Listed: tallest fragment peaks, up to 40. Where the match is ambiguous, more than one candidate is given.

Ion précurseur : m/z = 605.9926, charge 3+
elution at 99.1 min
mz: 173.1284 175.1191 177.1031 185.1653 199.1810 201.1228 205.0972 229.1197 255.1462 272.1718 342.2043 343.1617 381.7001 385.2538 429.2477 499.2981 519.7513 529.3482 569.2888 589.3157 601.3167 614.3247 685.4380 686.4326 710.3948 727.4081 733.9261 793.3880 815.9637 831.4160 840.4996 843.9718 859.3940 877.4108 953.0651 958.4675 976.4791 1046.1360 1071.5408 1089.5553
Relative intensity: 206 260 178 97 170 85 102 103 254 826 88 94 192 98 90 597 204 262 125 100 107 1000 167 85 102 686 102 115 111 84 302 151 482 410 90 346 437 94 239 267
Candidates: {"EGYLREEVLLDNIPR": 0.99}
PTMs: none; Elemental formula: C80H130N22O26; Theoretical neutral mass: 1814.9527 Da; Precursor error: +1.8 ppm; Intensity explained: 74%; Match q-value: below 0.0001; Species: Mus musculus; Residues the ladder does not order: G2-Y3, L4-E7
Identified fragments: 175.1191 [y1], 201.1228 [internal EV-CO], 229.1197 [internal EV], 255.1462 [y2-NH3], 272.1718 [y2], 342.2043 [internal EVL], 343.1617 [internal LDN], 385.2538 [y3], 499.2981 [y4], 601.3167 [b5-H2O], 614.3247 [y5], 710.3948 [y6-NH3], 727.4081 [y6], 733.9261 [y12^2], 840.4996 [y7], 843.9718 [y14^2], 859.3940 [b7-H2O], 877.4108 [b7], 958.4675 [b8-H2O], 976.4791 [b8], 1071.5408 [b9-H2O], 1089.5553 [b9]

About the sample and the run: Sample source (organism): Mus musculus. Enzymatic digestion was performed using trypsin. MS2 spectra: HCD, acquired on Orbitrap Exploris 480.